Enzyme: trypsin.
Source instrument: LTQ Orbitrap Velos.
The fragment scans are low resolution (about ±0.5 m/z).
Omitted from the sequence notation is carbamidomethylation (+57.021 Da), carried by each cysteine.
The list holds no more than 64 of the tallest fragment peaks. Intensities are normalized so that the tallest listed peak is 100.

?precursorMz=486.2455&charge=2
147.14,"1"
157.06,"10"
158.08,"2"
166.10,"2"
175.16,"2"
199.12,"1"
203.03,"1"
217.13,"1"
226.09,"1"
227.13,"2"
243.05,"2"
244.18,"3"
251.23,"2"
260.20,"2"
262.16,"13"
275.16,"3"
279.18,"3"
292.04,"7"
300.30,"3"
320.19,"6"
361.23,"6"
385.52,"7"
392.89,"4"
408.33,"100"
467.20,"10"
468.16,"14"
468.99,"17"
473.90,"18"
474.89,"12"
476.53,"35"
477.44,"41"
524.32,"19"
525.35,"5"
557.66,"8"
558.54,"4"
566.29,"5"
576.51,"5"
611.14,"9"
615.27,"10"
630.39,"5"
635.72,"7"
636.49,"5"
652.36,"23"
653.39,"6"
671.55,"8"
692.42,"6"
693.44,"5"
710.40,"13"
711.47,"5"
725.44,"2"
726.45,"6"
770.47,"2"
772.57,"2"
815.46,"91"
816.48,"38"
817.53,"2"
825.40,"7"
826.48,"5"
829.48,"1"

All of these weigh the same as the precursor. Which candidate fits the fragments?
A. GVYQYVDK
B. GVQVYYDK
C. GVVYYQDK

(A)

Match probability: 99%
Matched peaks:
408.33 → y6²⁺
815.46 → y6
477.44 → p-H2O²⁺
816.48 → y6+i
652.36 → y5
524.32 → y4
710.40 → b6
262.16 → y2
157.06 → b2
825.40 → b7
692.42 → b6-H2O
320.19 → b3
361.23 → y3
653.39 → y5+i
525.35 → y4+i
711.47 → b6+i
244.18 → y2-H2O
147.14 → y1